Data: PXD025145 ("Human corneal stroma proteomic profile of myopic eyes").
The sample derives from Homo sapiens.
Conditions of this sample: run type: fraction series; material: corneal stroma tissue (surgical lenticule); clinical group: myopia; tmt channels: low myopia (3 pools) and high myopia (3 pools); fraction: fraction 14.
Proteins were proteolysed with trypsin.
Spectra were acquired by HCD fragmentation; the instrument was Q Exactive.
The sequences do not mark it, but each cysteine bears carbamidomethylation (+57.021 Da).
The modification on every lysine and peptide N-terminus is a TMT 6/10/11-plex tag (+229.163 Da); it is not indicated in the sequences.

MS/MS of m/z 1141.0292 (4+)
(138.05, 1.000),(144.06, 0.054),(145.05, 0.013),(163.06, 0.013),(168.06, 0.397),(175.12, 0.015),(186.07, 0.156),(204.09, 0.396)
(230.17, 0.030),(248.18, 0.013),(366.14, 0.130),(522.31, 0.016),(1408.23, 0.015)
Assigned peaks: no assignments
Rank 1: none found